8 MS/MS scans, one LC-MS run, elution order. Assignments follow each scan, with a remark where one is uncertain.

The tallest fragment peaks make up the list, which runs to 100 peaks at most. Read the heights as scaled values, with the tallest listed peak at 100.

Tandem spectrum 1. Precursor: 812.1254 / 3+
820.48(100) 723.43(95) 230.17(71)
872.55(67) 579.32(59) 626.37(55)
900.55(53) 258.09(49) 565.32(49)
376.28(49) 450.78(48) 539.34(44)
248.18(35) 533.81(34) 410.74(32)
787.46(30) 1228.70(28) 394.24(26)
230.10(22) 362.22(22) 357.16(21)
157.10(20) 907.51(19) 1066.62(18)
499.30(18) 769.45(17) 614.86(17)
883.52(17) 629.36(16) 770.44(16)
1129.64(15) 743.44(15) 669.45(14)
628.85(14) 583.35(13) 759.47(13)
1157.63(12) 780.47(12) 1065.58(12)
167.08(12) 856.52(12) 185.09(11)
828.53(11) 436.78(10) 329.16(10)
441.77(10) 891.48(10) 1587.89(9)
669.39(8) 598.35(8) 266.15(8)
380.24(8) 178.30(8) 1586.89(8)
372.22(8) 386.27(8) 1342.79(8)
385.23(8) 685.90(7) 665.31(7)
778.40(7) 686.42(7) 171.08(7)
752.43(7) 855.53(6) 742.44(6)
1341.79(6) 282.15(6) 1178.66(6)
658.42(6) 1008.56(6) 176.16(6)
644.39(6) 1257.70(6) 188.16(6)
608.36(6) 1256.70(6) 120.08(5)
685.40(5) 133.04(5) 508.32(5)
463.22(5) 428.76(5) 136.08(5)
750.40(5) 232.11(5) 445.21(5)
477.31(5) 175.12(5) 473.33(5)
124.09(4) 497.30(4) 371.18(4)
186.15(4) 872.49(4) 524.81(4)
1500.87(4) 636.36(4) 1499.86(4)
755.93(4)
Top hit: (+229.16)-RGATATLPC(+57.02)VLGTSPPSYK(+229.16)
Confidence: firm
What each peak is: 133.04 C(cam) immonium; 136.08 Y immonium; 157.10 SP-CO internal; 167.08 SP-H2O internal; 185.09 SP internal; 230.10 PC(+57.02)-CO internal; 230.17 whole tag; 258.09 PC(+57.02) internal; 282.15 SPP internal; 357.16 PC(+57.02)V internal; 362.22 y4²⁺; 371.18 LPC(+57.02) internal; 376.28 y1; 385.23 b6-H2O²⁺; 386.27 b1; 394.24 b6²⁺; 410.74 y5²⁺; 441.77 b7-H2O²⁺; 445.21 PPSY internal; 450.78 b7²⁺; 497.30 b3-NH3; 499.30 b8²⁺; 539.34 y2; 579.32 b9²⁺; 598.35 b4-NH3; 608.36 y3-H2O; 626.37 y3; 628.85 b10²⁺; 629.36 b10²⁺ iso1; 658.42 a5; 669.39 b5-NH3; 685.40 b11²⁺; 685.90 b11²⁺ iso1; 686.42 b5; 723.43 y4; 759.47 a6; 769.45 b6-H2O; 770.44 b6-NH3; 787.46 b6; 820.48 y5; 872.55 a7; 883.52 b7-NH3; 900.55 b7; 907.51 y6; 1008.56 y7; 1065.58 y8; 1129.64 a9; 1157.63 b9; 1178.66 y9; 1228.70 a10; 1256.70 b10; 1257.70 b10 iso1

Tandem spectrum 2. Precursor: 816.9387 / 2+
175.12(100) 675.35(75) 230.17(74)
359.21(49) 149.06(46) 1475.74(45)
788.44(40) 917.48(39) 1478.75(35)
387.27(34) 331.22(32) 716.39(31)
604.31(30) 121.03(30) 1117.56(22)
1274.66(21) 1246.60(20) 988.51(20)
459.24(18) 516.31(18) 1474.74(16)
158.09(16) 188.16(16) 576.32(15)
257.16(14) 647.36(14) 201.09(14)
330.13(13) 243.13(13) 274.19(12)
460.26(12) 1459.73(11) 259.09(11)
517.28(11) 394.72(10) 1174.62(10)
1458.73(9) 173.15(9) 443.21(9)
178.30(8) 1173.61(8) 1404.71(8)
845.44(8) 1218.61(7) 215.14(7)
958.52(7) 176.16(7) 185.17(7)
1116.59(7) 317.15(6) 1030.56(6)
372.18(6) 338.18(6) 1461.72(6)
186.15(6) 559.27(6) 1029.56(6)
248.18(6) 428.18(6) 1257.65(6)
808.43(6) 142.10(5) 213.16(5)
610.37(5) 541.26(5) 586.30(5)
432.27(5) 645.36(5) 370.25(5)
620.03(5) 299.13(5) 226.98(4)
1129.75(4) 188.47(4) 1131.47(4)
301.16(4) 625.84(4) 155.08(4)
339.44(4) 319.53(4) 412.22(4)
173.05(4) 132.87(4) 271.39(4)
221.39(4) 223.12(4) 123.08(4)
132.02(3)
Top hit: (+229.16)-ETGSAIEAEELVR
Confidence: firm
What each peak is: 158.09 y1-NH3; 175.12 y1; 185.17 LV-CO internal; 201.09 EA internal; 213.16 LV internal; 215.14 IE-CO internal; 230.17 whole tag; 243.13 IE internal; 257.16 y2-NH3; 259.09 EE internal; 274.19 y2; 317.15 TGSA internal; 330.13 EAE internal; 331.22 a1; 359.21 b1; 370.25 y3-NH3; 372.18 EEL internal; 387.27 y3; 432.27 a2; 443.21 IEAE internal; 460.26 b2; 516.31 y4; 517.28 b3; 576.32 a4; 586.30 b4-H2O; 604.31 b4; 645.36 y5; 647.36 a5; 675.35 b5; 716.39 y6; 788.44 b6; 808.43 p-NH3²⁺; 845.44 y7; 917.48 b7; 958.52 y8; 988.51 b8; 1029.56 y9; 1030.56 y9 iso1; 1116.59 y10; 1117.56 b9; 1173.61 y11; 1174.62 y11 iso1; 1218.61 a10; 1246.60 b10; 1274.66 y12

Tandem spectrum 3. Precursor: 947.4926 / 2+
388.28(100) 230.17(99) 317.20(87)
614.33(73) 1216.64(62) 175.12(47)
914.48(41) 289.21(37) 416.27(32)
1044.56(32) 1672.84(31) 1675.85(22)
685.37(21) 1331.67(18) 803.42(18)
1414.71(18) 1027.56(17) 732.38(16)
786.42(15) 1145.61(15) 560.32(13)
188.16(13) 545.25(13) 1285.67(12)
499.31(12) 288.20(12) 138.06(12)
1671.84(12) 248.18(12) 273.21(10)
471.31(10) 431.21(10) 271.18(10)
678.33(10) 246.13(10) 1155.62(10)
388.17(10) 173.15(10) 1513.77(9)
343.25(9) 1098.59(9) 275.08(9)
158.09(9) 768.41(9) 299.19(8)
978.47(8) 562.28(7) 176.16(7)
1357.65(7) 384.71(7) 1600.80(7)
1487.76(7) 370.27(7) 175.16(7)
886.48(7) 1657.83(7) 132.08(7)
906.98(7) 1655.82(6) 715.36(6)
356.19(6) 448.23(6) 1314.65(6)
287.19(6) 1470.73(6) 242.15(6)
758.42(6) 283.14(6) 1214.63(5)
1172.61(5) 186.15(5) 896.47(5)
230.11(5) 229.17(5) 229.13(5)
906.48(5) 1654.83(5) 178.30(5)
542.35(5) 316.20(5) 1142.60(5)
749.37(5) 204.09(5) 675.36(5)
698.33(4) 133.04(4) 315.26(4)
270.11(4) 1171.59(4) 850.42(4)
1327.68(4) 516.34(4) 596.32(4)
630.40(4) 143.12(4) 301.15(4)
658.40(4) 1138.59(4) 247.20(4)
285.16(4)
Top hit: (+229.16)-SVM(+15.99)DATQIAGLNC(+57.02)LR
Confidence: firm
What each peak is: 133.04 C(cam) immonium; 158.09 y1-NH3; 175.12 y1; 230.11 TQ internal; 230.17 whole tag; 242.15 QI internal; 271.18 y2-NH3; 275.08 NC(+57.02) internal; 283.14 ATQ-H2O internal; 285.16 GLN internal; 288.20 y2; 289.21 a1; 301.15 ATQ internal; 317.20 b1; 356.19 AGLN internal; 388.17 LNC(+57.02) internal; 388.28 a2; 416.27 b2; 431.21 y3-NH3; 448.23 y3; 499.31 b3-CH4SO; 545.25 y4-NH3; 562.28 y4; 614.33 b4-CH4SO; 675.36 y5; 678.33 b4; 685.37 b5-CH4SO; 715.36 y6-NH3; 732.38 y6; 749.37 b5; 786.42 b6-CH4SO; 803.42 y7; 850.42 b6; 914.48 b7-CH4SO; 978.47 b7; 1027.56 b8-CH4SO; 1044.56 y9; 1098.59 b9-CH4SO; 1145.61 y10; 1155.62 b10-CH4SO; 1216.64 y11; 1314.65 y12-NH3; 1331.67 y12; 1414.71 y13-CH4SO; 1513.77 y14-CH4SO

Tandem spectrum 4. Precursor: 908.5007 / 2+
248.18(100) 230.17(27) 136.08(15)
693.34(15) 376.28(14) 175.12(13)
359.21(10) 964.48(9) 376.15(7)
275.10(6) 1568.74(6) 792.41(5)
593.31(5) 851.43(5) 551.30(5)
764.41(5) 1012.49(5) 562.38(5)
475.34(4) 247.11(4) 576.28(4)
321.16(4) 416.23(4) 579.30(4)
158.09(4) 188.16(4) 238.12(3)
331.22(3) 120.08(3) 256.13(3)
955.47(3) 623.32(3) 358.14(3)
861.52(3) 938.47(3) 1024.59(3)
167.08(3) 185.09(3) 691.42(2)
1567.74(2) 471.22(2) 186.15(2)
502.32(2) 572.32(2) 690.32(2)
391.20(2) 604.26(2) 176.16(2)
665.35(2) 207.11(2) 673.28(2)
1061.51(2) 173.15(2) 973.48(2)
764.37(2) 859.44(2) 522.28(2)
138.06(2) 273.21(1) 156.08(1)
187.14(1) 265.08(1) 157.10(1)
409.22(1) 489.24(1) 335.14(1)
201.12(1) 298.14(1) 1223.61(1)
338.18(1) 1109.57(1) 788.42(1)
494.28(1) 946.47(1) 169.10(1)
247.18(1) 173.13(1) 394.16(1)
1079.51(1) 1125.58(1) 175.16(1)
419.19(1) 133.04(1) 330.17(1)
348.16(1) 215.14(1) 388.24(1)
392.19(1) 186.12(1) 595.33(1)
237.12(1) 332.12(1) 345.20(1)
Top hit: (+229.16)-EGYNVYGIESVK(+229.16)
Confidence: firm
What each peak is: 136.08 Y immonium; 230.17 whole tag; 330.17 IES internal; 331.22 a1; 335.14 GYN internal; 359.21 b1; 376.28 y1; 388.24 a2; 416.23 b2; 475.34 y2; 551.30 a3; 562.38 y3; 579.30 b3; 665.35 a4; 691.42 y4; 693.34 b4; 764.41 a5; 792.41 b5; 861.52 y6; 955.47 b6; 1012.49 b7; 1024.59 y7; 1125.58 b8

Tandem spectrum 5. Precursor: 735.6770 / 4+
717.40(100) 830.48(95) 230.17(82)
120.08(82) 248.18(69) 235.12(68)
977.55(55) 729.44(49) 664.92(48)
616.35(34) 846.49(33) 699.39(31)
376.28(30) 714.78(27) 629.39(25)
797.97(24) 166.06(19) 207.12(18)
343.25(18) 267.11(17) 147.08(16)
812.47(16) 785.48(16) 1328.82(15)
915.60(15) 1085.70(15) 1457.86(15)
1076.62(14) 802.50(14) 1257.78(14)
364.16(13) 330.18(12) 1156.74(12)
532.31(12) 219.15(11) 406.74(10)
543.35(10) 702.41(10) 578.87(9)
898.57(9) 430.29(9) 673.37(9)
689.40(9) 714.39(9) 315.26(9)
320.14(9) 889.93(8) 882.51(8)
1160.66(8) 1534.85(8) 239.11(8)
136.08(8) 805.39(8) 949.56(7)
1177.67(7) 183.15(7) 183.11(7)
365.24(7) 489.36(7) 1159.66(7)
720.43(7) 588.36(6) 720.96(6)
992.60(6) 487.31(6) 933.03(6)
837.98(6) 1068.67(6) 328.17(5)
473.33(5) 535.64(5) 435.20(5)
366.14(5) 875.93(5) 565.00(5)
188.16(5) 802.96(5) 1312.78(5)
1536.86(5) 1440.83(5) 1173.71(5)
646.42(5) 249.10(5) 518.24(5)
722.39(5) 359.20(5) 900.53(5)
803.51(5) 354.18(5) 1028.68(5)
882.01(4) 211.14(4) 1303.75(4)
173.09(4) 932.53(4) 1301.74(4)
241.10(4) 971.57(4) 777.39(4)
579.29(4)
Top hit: (+229.16)-ISGETIFVTAPHEATAGIIGVNRK(+229.16)
Confidence: firm
What each peak is: 120.08 F immonium; 173.09 TA internal; 207.12 PH-CO internal; 230.17 whole tag; 235.12 PH internal; 239.11 HE-CO internal; 249.10 HE-H2O internal; 267.11 HE internal; 315.26 a1; 343.25 b1; 364.16 PHE internal; 376.28 y1; 430.29 b2; 435.20 APHE internal; 487.31 b3; 532.31 y13³⁺; 543.35 y8²⁺; 578.87 y9²⁺; 588.36 a4; 616.35 b4; 629.39 y10²⁺; 646.42 y3; 664.92 y11²⁺; 689.40 a5; 699.39 b5-H2O; 717.40 b5; 720.43 y12-H2O²⁺; 729.44 y12²⁺; 785.48 y5-NH3; 797.97 y13²⁺; 812.47 b6-H2O; 830.48 b6; 837.98 y14-NH3²⁺; 846.49 y14²⁺; 882.01 y15²⁺; 882.51 y15²⁺ iso1; 898.57 y6-NH3; 915.60 y6; 932.53 y16²⁺; 933.03 y16²⁺ iso1; 949.56 a7; 977.55 b7; 1028.68 y7; 1068.67 y8-NH3; 1076.62 b8; 1085.70 y8; 1156.74 y9; 1159.66 b9-H2O; 1160.66 b9-H2O iso1; 1177.67 b9; 1257.78 y10; 1328.82 y11; 1440.83 y12-NH3; 1457.86 y12

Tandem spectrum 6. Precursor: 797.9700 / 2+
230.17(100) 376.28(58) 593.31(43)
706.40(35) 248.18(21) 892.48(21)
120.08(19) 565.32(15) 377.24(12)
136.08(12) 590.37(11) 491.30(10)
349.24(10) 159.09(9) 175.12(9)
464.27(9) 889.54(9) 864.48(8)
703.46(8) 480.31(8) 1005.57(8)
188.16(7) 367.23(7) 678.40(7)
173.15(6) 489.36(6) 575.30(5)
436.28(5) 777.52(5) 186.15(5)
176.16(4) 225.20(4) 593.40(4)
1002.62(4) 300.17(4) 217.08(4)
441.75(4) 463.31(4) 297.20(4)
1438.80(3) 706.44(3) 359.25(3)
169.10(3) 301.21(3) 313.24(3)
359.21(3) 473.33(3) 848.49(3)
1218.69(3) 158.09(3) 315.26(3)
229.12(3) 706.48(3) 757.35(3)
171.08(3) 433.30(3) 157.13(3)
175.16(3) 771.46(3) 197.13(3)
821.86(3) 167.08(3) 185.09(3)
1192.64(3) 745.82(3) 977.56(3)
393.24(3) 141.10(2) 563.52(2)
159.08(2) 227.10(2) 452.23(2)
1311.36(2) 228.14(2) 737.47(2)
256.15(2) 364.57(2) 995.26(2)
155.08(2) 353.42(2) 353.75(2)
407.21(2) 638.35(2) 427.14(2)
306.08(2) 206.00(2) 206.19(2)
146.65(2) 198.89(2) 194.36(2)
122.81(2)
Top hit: (+229.16)-FSELWIVDK(+229.16)
Confidence: firm
What each peak is: 120.08 F immonium; 159.09 W immonium; 217.08 SE internal; 230.17 whole tag; 300.17 LW internal; 349.24 a1; 359.25 y1-NH3; 376.28 y1; 377.24 b1; 436.28 a2; 464.27 b2; 491.30 y2; 565.32 a3; 575.30 b3-H2O; 590.37 y3; 593.31 b3; 678.40 a4; 703.46 y4; 706.40 b4; 864.48 a5; 889.54 y5; 892.48 b5; 977.56 a6; 1002.62 y6; 1005.57 b6; 1218.69 y8

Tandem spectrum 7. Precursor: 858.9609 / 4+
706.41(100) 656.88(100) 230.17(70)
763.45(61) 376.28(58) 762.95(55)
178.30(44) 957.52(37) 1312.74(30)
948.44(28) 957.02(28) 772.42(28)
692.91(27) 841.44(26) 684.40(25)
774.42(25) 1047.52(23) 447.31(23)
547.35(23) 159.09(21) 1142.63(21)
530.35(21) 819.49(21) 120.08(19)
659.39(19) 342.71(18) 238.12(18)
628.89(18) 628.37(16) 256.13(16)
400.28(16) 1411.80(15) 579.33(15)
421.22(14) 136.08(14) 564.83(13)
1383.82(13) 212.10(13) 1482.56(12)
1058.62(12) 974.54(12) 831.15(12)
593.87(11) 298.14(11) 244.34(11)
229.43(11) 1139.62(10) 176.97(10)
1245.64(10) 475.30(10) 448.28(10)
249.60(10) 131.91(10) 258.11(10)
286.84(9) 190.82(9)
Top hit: (+229.16)-LGRPSLSSEVGVIIC(+57.02)DISNPASLDEM(+15.99)AK(+229.16)
Confidence: good
What each peak is: 230.17 whole tag; 238.12 PAS-H2O internal; 256.13 PAS internal; 376.28 y1; 400.28 b2; 447.31 y2; 530.35 y3-CH4SO; 628.37 b10²⁺; 656.88 b11²⁺; 659.39 y4-CH4SO; 706.41 b12²⁺; 762.95 b13²⁺; 763.45 b13²⁺ iso1; 774.42 y5-CH4SO; 819.49 b14²⁺; 957.02 b16²⁺; 957.52 b16²⁺ iso1; 974.54 y7-CH4SO; 1139.62 b9-NH3; 1142.63 y9-CH4SO; 1312.74 b11; 1383.82 a12; 1411.80 b12

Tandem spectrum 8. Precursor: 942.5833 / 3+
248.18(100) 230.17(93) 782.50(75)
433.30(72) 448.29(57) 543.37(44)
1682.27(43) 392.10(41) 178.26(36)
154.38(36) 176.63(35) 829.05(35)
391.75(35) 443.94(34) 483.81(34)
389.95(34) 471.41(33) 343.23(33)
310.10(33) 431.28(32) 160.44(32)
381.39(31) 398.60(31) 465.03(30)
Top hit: (+229.16)-LSIPAALALGSAALGAAFATGLLLGK(+229.16)
Confidence: tentative
What each peak is: 230.17 whole tag; 433.30 y2; 543.37 b3; 782.50 b6

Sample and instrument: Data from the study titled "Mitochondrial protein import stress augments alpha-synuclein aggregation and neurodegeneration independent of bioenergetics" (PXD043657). The sample originates from Mus musculus. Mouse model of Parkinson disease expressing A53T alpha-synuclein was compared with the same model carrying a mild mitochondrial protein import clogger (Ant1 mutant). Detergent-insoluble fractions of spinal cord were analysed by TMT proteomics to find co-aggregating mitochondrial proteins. Sample details: material: spinal cord, Triton X-100 insoluble fraction; extract: 0.5% Triton X-100 insoluble fraction. The proteins were cleaved with trypsin. Instrument: Orbitrap Fusion Lumos.